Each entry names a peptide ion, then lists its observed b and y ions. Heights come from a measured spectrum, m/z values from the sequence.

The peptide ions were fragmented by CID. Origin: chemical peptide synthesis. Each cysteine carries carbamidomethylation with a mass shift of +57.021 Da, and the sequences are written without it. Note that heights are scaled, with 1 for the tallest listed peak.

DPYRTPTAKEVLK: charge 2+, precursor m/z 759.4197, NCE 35
1371.727/0.01 b12
1305.753/0.01 y11
1258.643/0.01 b11
1159.574/0.01 b10
1142.689/0.01 y10
1030.532/0.01 b9
986.588/0.01 y9
902.437/0.02 b8
885.540/0.01 y8
831.400/0.01 b7
788.488/0.01 y7
730.352/0.01 b6
701.906/1.00 y12++
687.440/0.01 y6
686.367/0.03 b12++
653.380/0.03 y11++
633.299/0.01 b5
629.825/0.03 b11++
616.403/0.01 y5
580.291/0.01 b10++
532.251/0.01 b4
515.769/0.01 b9++
488.308/0.01 y4
451.722/0.01 b8++
443.274/0.01 y8++
416.203/0.01 b7++
376.150/0.01 b3
359.265/0.01 y3
344.224/0.01 y6++
260.197/0.01 y2
213.087/0.01 b2

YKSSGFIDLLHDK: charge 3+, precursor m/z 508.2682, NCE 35
1231.632/0.01 y11
1144.600/0.01 y10
1124.599/0.01 b10
1057.568/0.02 y9
1011.515/0.03 b9
1000.546/0.01 y8
898.430/0.12 b8
853.478/0.12 y7
783.404/0.07 b7
740.394/0.57 y6
688.846/0.19 b12++
680.367/0.25 y12++
670.320/0.41 b6
631.332/0.19 b11++
625.367/0.23 y5
616.320/1.00 y11++
572.803/0.12 y10++
562.803/0.01 b10++
529.287/0.13 y9++
523.251/0.02 b5
512.283/0.06 y4
506.261/0.01 b9++
500.777/0.04 y8++
466.230/0.02 b4
449.719/0.10 b8++
427.243/0.15 y7++
399.199/0.24 y3
392.205/0.02 b7++
379.198/0.07 b3
370.701/0.15 y6++
335.663/0.02 b6++
313.187/0.12 y5++
292.166/0.19 b2
262.140/0.14 y2
262.129/0.14 b5++
256.645/0.02 y4++
233.618/0.03 b4++
200.103/0.01 y3++
190.102/0.01 b3++
147.113/0.02 y1
146.586/0.01 b2++

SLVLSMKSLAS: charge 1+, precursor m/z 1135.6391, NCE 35
1048.607/0.02 y10
1030.597/1.00 b10
959.559/0.37 b9
935.523/0.02 y9
846.475/0.22 b8
836.455/0.03 y8
759.443/0.07 b7
723.371/0.04 y7
636.339/0.03 y6
631.348/0.07 b6
505.298/0.04 y5
500.308/0.13 b5
413.276/0.01 b4

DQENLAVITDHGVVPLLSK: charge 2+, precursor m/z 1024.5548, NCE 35
1901.997/0.02 b18
1814.965/0.09 b17
1805.017/0.01 y17
1701.881/0.09 b16
1675.974/0.02 y16
1588.797/0.01 b15
1561.931/0.04 y15
1491.744/1.00 b14
1448.847/0.35 y14
1392.675/0.29 b13
1377.810/0.43 y13
1293.607/0.05 b12
1278.742/0.83 y12
1236.585/0.13 b11
1165.658/0.68 y11
1099.527/0.03 b10
1064.610/0.18 y10
984.500/0.06 b9
967.041/0.42 y18++
951.502/0.09 b18++
949.583/0.39 y9
907.986/0.10 b17++
903.012/0.09 y17++
883.452/0.11 b8
851.444/0.04 b16++
838.491/0.18 y16++
812.524/0.23 y8
794.902/0.04 b15++
781.469/0.07 y15++
770.368/0.16 b7
755.503/0.05 y7
746.376/0.01 b14++
724.927/0.04 y14++
689.409/0.03 y13++
671.299/0.12 b6
656.434/0.22 y6
647.307/0.01 b12++
600.262/0.13 b5
583.332/0.06 y11++
557.366/0.86 y5
487.178/0.04 b4
475.295/0.01 y9++
460.313/0.02 y4
373.135/0.02 b3
347.229/0.07 y3

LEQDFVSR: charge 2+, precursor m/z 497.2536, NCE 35
880.416/0.06 y7
819.388/0.02 b7
751.373/1.00 y6
732.356/0.06 b6
633.288/0.06 b5
623.315/0.33 y5
508.288/0.14 y4
486.219/0.07 b4
440.712/0.06 y7++
376.190/0.23 y6++
371.193/0.10 b3
361.219/0.15 y3
312.161/0.01 y5++
262.151/0.20 y2
254.648/0.01 y4++
243.134/0.40 b2
175.119/0.02 y1

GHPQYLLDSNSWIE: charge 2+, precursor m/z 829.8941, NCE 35
1511.728/0.01 b13
1464.701/0.02 y12
1398.644/0.24 b12
1367.648/0.01 y11
1239.589/0.02 y10
1212.564/0.10 b11
1125.532/0.07 b10
1076.526/0.03 y9
1011.489/0.05 b9
963.442/0.07 y8
924.457/0.15 b8
850.358/0.04 y7
809.430/0.17 b7
801.383/0.01 y13++
756.367/1.00 b13++
735.331/0.05 y6
699.826/0.56 b12++
696.346/0.12 b6
648.299/0.02 y5
606.786/0.02 b11++
583.262/0.04 b5
563.270/0.01 b10++
534.256/0.02 y4
506.248/0.01 b9++
447.224/0.04 y3
420.199/0.02 b4
405.219/0.01 b7++
292.140/0.01 b3
261.145/0.06 y2

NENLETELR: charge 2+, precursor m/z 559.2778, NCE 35
1003.505/0.01 y8
943.437/0.04 b8
874.463/1.00 y7
830.353/0.04 b7
760.420/0.41 y6
701.310/0.05 b6
647.336/0.84 y5
600.262/0.20 b5
518.293/0.48 y4
502.256/0.10 y8++
471.220/0.40 b4
437.735/0.03 y7++
417.246/0.13 y3
380.714/0.01 y6++
358.136/0.20 b3
324.172/0.02 y5++
288.203/0.15 y2
244.093/0.40 b2
175.119/0.05 y1

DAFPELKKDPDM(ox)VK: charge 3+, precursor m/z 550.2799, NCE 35
1218.640/0.01 y10
1141.589/0.01 b10
1089.597/0.01 y9
1044.536/0.02 b9
976.513/0.01 y8
929.509/0.01 b8
848.418/0.02 y7
801.414/0.01 b7
767.403/0.02 y13++
751.863/0.01 b13++
731.884/0.60 y12++
720.323/0.04 y6
702.329/0.01 b12++
673.319/0.01 b6
658.350/1.00 y11++
628.812/0.02 b11++
609.824/0.03 y10++
605.296/0.31 y5
571.298/0.01 b10++
560.235/0.01 b5
522.772/0.23 b9++
508.244/0.01 y4
488.760/0.48 y8++
465.258/0.02 b8++
431.193/0.01 b4
424.713/0.02 y7++
401.211/0.01 b7++
393.217/0.03 y3
360.665/0.02 y6++
334.140/0.07 b3
303.152/0.06 y5++
246.181/0.01 y2
197.112/0.01 y3++
187.071/0.05 b2

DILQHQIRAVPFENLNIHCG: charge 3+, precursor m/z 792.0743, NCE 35
1774.960/0.01 b15
1767.896/0.01 y15
1639.837/0.01 y14
1547.833/0.01 b13
1526.753/0.01 y13
1370.652/0.02 y12
1299.615/0.01 y11
1271.722/0.01 b11
1200.547/1.00 y10
1174.669/0.37 b10
1150.092/0.01 b19++
1103.494/0.05 y9
1075.601/0.04 b9
1073.552/0.13 y18++
1070.077/0.38 b18++
1017.010/0.15 y17++
1004.564/0.02 b8
1001.547/0.30 b17++
956.425/0.12 y8
952.981/0.66 y16++
945.005/0.38 b16++
887.984/0.14 b15++
884.452/0.16 y15++
848.462/0.07 b7
831.442/0.07 b14++
827.383/0.08 y7
820.422/0.15 y14++
774.420/0.17 b13++
763.880/0.15 y13++
735.378/0.13 b6
685.830/0.01 y12++
650.311/0.02 y11++
636.365/0.15 b11++
607.320/0.08 b5
600.777/0.38 y10++
587.838/0.92 b10++
552.251/0.01 y9++
538.304/0.99 b9++
502.785/0.33 b8++
486.213/0.04 y4
478.716/0.01 y8++
470.261/0.02 b4
414.195/0.01 y7++
373.129/0.16 y3
357.174/0.01 y6++
342.202/0.04 b3
236.070/0.02 y2
229.118/0.02 b2

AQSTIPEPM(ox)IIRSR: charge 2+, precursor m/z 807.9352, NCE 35
1440.752/0.15 b13
1415.767/0.01 y12
1353.719/0.06 b12
1328.735/0.02 y11
1227.688/0.01 y10
1197.618/0.07 b11
1114.604/0.37 y9
1084.534/0.02 b10
1017.551/0.05 y8
971.450/0.03 b9
888.508/1.00 y7
824.415/0.94 b8
791.456/0.24 y6
772.417/0.24 y13++
727.362/0.33 b7
708.387/0.54 y12++
677.363/0.06 b12++
664.871/0.12 y11++
644.420/0.21 y5
614.348/0.24 y10++
598.320/0.06 b6
557.805/0.23 y9++
531.336/0.10 y4
509.279/0.03 y8++
501.267/0.38 b5
444.758/0.23 y7++
418.252/0.06 y3
388.183/0.07 b4
287.135/0.07 b3
262.151/0.07 y2

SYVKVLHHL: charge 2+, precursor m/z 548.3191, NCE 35
1008.599/0.01 y8
964.536/0.02 b8
845.536/0.20 y7
827.477/0.68 b7
746.467/0.41 y6
690.419/0.22 b6
618.372/0.45 y5
577.334/0.20 b5
519.304/0.33 y4
504.803/0.09 y8++
482.772/1.00 b8++
478.266/0.09 b4
423.271/0.49 y7++
414.242/0.07 b7++
406.220/0.27 y3
373.737/0.11 y6++
350.171/0.18 b3
289.171/0.01 b5++
269.161/0.38 y2
260.156/0.01 y4++
251.103/0.40 b2